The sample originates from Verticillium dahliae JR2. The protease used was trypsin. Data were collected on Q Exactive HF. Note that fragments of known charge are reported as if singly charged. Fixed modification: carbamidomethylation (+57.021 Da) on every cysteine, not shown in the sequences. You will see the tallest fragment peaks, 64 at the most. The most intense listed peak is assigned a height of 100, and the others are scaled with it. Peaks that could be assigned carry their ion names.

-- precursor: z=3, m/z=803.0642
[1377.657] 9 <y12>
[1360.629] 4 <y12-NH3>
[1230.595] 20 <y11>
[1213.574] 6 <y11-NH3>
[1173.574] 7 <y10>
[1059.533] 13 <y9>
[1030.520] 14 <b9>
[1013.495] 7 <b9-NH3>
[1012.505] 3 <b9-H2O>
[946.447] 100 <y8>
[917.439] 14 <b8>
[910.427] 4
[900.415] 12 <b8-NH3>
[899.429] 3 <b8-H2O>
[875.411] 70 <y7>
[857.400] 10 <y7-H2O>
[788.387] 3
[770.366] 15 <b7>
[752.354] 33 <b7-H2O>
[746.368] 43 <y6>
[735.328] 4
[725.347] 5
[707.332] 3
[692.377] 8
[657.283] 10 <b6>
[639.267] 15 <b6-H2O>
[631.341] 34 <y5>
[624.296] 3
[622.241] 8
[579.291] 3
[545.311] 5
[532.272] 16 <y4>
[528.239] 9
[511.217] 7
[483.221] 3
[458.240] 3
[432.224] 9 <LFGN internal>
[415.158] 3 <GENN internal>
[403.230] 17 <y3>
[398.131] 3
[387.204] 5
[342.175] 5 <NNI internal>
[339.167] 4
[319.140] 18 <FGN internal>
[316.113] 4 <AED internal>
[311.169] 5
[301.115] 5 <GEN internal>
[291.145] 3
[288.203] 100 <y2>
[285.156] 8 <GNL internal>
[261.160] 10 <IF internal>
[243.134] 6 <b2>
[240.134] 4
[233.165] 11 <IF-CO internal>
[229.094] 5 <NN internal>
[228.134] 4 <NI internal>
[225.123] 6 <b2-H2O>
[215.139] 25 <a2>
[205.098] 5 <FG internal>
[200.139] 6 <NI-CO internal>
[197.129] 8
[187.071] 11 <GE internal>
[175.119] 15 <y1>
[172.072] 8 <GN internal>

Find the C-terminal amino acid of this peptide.
Arginine (R)

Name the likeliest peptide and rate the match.
EIGENNIFLFGNLAEDVEDLR
Reliability: 0.99

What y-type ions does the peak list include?
y1, y2, y3, y4, y5, y6, y7, y8, y9, y10, y11 and y12.

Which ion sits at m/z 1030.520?
Identity of m/z 1030.520: b9 - the first 9 residues (EIGENNIFL), charge 1+.

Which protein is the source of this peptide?
Alpha-1,4 glucan phosphorylase (VDGE_08981, A0A444S5B1), residues 802 to 822; number of other genes with the same peptide: 1.

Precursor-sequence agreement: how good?
Calculated m/z 803.0640 implies an error of +0.2 ppm.